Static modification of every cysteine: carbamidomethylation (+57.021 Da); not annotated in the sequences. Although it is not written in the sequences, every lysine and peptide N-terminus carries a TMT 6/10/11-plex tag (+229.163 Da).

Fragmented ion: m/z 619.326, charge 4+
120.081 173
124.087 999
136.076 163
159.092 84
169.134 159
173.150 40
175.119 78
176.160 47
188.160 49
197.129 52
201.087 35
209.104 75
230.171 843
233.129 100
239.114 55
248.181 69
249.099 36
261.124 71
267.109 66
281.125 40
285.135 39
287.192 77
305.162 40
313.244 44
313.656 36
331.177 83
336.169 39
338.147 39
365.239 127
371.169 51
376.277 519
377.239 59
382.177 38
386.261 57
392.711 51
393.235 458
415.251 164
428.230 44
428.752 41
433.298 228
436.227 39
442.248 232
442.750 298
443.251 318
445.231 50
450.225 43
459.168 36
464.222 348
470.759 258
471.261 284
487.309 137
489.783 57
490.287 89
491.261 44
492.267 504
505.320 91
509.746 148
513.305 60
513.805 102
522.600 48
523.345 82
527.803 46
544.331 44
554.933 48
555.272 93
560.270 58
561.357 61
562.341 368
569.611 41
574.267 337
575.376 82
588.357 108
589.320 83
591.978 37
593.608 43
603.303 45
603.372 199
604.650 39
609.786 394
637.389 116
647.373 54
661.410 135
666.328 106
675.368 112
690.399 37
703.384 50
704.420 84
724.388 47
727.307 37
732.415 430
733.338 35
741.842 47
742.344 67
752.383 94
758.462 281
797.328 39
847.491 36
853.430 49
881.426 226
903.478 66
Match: FDPYEHEALFHTPVEGK
Match probability: 0.99
Modified residues: only the fixed ones
Chemical formula: C110[13C]8H170N24[15N]2O32
Calculated monoisotopic mass: 2473.2684 Da
Share of listed intensity explained: 38%
Cleavages seen: 14 of 16
From protein: GrpE protein homolog 1, mitochondrial (Grpel1, Q99LP6)
Location: 170-186
Species: Mus musculus
Measured neutral mass: 2473.275 Da
Order not fixed by the main ion series: F10-T12
Peak annotations: 120.08 (Imm-F), 136.08 (Imm-Y), 230.17 (intact tag), 336.17 (int HTP), 338.15 (int HEA), 376.28 (y1+), 377.24 (b1+), 433.30 (y2+), 489.78 (y7-H2O++), 492.27 (b2+), 509.75 (b6++), 544.33 (y3-H2O+), 562.34 (y3+), 574.27 (b7++), 589.32 (b3+), 609.79 (b8++), 661.41 (y4+), 666.33 (b9++), 724.39 (a4+), 727.31 (int PYEHEA), 752.38 (b4+), 758.46 (y5+), 853.43 (a5+), 881.43 (b5+)

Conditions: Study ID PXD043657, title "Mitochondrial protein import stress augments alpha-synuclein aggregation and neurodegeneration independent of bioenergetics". Sampled organism(s): Mus musculus. Experimental condition: material: spinal cord, Triton X-100 insoluble fraction; extract: 0.5% Triton X-100 insoluble fraction. Cleavage enzyme: trypsin. The spectra were recorded on Orbitrap Fusion Lumos.